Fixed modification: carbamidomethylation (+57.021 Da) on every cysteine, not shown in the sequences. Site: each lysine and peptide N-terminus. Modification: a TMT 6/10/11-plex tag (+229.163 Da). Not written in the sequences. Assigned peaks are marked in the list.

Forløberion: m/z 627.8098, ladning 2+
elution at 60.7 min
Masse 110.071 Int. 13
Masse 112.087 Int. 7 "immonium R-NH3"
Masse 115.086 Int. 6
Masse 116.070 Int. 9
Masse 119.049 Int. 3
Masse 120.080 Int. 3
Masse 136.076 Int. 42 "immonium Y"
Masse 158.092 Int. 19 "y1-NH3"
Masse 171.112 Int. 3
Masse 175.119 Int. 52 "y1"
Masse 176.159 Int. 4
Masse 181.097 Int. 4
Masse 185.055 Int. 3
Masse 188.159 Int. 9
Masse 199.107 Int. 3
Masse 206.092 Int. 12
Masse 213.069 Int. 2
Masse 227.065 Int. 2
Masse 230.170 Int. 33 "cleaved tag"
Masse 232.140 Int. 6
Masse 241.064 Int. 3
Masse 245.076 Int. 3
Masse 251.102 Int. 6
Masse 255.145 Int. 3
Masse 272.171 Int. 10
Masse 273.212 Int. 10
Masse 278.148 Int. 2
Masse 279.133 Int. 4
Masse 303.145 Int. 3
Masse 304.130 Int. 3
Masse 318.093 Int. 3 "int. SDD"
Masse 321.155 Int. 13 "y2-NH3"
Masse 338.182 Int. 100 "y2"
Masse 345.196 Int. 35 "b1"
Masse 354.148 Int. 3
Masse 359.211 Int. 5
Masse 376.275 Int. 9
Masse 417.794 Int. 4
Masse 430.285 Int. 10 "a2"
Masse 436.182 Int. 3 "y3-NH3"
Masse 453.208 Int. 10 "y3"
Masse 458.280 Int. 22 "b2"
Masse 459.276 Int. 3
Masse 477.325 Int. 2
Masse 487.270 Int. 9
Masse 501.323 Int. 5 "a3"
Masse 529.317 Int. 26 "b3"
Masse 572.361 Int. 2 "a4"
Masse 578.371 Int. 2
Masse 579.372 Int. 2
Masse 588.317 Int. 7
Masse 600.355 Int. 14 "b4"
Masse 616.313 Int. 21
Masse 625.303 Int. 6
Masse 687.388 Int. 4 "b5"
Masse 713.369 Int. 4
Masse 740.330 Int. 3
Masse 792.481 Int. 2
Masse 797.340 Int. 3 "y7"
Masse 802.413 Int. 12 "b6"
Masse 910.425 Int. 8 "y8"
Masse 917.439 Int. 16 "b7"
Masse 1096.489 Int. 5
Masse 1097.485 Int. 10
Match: DLAASDDYR
Conf.: firm, 99%
Mods: only the fixed ones; Precursor mass error: -3.2 ppm; Share of listed intensity explained: 66%; Protein's organism: Homo sapiens
Probable co-eluting peptide: EQEPMPTVDSHEPR [z=3] - y2 272.17, b2 487.27, b3 616.31, y5 625.30, b4 713.37, y6 740.33

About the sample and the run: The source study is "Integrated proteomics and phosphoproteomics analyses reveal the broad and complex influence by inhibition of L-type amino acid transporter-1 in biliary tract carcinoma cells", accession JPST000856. The sample analysed here came from Homo sapiens. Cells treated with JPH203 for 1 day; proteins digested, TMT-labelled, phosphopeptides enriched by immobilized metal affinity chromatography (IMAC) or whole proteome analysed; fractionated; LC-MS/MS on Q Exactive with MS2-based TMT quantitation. Sample conditions: strain: KKU-100; material: biliary tract cancer cells; extract: whole proteome. Digestion protease: trypsin. The data come from Q Exactive.